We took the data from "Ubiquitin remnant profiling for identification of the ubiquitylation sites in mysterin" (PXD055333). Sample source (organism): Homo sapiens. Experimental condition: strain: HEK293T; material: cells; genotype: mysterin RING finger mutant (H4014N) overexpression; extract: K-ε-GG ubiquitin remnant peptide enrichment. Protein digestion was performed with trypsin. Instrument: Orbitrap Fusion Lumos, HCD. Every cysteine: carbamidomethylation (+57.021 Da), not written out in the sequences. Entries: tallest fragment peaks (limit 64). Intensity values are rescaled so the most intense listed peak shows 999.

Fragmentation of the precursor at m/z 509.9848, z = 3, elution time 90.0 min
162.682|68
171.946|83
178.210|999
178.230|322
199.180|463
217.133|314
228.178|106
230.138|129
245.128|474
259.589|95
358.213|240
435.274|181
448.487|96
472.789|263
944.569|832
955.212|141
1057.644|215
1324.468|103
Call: IIPFLPGK[+114.0429]ILFR (0.90)
PTMs: a diglycine remnant of ubiquitin on K8
Calculated mass: 1526.9337 Da
Precursor error: -0.7 ppm
Cleavages seen: 3 of 11
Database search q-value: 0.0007
Neutral mass: 1526.933 Da
Stretches of unproven order: I1-F4, P6-I9, L10-R12
Assigned peaks: a2 = 199.180; int(IPF) = 358.213; y3 = 435.274; y7++ = 472.789; y7 = 944.569; y8 = 1057.644